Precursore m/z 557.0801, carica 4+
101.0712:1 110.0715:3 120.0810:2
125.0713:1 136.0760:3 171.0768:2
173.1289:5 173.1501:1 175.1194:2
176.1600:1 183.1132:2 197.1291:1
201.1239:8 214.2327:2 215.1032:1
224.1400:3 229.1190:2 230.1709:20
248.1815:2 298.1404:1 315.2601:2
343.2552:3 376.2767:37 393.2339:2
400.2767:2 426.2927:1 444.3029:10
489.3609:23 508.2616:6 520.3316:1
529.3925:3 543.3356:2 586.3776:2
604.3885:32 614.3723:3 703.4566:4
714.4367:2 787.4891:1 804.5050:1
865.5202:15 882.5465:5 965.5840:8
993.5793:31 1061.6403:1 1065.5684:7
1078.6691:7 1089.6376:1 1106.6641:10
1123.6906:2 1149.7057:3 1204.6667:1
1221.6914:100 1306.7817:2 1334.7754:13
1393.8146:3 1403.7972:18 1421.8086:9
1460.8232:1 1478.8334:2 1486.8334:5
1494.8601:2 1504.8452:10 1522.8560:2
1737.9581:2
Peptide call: [TMT6plex]-YDK[TMT6plex]QIDLSTVDLK[TMT6plex]
Estimated confidence: 0.99
Elemental formula: C92[13C]12H172N19[15N]3O30
Calculated mass: 2224.2923 Da
Precursor error: -0.5 ppm
Explained intensity: 83%
Bond coverage: 12 of 12
Protein match: Mesencephalic astrocyte-derived neurotrophic factor (MANF, P55145)
Location: 121-133
Measured neutral mass: 2224.291 Da
Order taken from the database: none
Ions assigned:
101.0712:1 [imm Q] 110.0715:3 [unknown] 120.0810:2 [unknown]
125.0713:1 [unknown] 136.0760:3 [imm Y] 171.0768:2 [unknown]
173.1289:5 [int LS-CO] 173.1501:1 [unknown] 175.1194:2 [unknown]
176.1600:1 [unknown] 183.1132:2 [int LS-H2O] 197.1291:1 [unknown]
201.1239:8 [int LS] 214.2327:2 [unknown] 215.1032:1 [int VD]
224.1400:3 [unknown] 229.1190:2 [int ID] 230.1709:20 [intact tag]
248.1815:2 [unknown] 298.1404:1 [unknown] 315.2601:2 [unknown]
343.2552:3 [unknown] 376.2767:37 [y1] 393.2339:2 [b1]
400.2767:2 [unknown] 426.2927:1 [unknown] 444.3029:10 [unknown]
489.3609:23 [y2] 508.2616:6 [b2] 520.3316:1 [unknown]
529.3925:3 [unknown] 543.3356:2 [unknown] 586.3776:2 [y3-H2O]
604.3885:32 [y3] 614.3723:3 [unknown] 703.4566:4 [y4]
714.4367:2 [int DK[TMT6plex]QI] 787.4891:1 [unknown] 804.5050:1 [y5]
865.5202:15 [b3] 882.5465:5 [unknown] 965.5840:8 [a4]
993.5793:31 [b4] 1061.6403:1 [unknown] 1065.5684:7 [unknown]
1078.6691:7 [a5] 1089.6376:1 [b5-NH3] 1106.6641:10 [b5]
1123.6906:2 [unknown] 1149.7057:3 [unknown] 1204.6667:1 [b6-NH3]
1221.6914:100 [b6] 1306.7817:2 [a7] 1334.7754:13 [b7]
1393.8146:3 [a8] 1403.7972:18 [b8-H2O] 1421.8086:9 [b8]
1460.8232:1 [unknown] 1478.8334:2 [unknown] 1486.8334:5 [unknown]
1494.8601:2 [a9] 1504.8452:10 [b9-H2O] 1522.8560:2 [b9]
1737.9581:2 [unknown]

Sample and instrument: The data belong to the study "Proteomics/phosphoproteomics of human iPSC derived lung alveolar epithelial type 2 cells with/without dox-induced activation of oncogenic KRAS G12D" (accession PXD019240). The specimen is from Homo sapiens. The sample: strain: iPSC line with NKX2-1 GFP and SFTPC tdTomato reporters; material: iPSC-derived alveolar epithelial type 2 cells; genotype: doxycycline-inducible KRAS G12D in AAVS1; extract: whole proteome; tmt mix: doxycycline vs vehicle. Digested with trypsin. The measurements were made on Q Exactive HF-X. Fragments with a clear isotope pattern were recalculated as singly charged ions.